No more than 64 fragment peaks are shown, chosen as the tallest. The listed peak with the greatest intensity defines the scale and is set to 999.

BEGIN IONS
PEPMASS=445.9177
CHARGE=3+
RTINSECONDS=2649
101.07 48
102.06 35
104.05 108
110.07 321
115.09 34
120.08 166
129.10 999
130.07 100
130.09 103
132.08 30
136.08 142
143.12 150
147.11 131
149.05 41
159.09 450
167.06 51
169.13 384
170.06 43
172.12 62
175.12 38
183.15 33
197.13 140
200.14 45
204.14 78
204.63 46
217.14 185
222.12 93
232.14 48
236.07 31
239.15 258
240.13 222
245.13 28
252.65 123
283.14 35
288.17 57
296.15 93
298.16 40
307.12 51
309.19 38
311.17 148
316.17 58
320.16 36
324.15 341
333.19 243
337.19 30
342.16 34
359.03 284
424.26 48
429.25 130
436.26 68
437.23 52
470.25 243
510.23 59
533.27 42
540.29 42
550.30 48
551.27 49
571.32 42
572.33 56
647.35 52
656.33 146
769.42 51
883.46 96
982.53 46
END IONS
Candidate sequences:
* QKPVNLWHWK: firm, 99%
Modified residues: none
Calculated mass: 1334.7248 Da
Error: +4.9 ppm
Explained intensity: 52%
Bonds covered: 8 of 9
Precursor neutral mass: 1334.731 Da
Peaks accounted for: 101.07 -> a1, 110.07 -> H immonium, 129.10 -> y1-H2O, 130.09 -> y1-NH3, 147.11 -> y1, 159.09 -> W immonium, 239.15 -> b2-H2O, 240.13 -> b2-NH3, 311.17 -> internal PVN, 316.17 -> y2-NH3, 320.16 -> y4-NH3²⁺, 333.19 -> y2, 337.19 -> b3-NH3, 424.26 -> internal PVNL, 436.26 -> b4-NH3, 470.25 -> y3, 510.23 -> internal WHW, 540.29 -> y8²⁺, 550.30 -> b5-NH3, 551.27 -> internal NLWH, 656.33 -> y4, 769.42 -> y5, 883.46 -> y6, 982.53 -> y7

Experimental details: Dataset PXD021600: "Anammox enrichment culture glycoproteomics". Species listed for the study: Candidatus Kuenenia stuttgartensis and Candidatus Brocadia sapporoensis. Recorded for this sample: material: enrichment culture biomass. The protein sample was treated with trypsin for digestion. For these measurements the instrument was Q Exactive and fragmentation was done by HCD.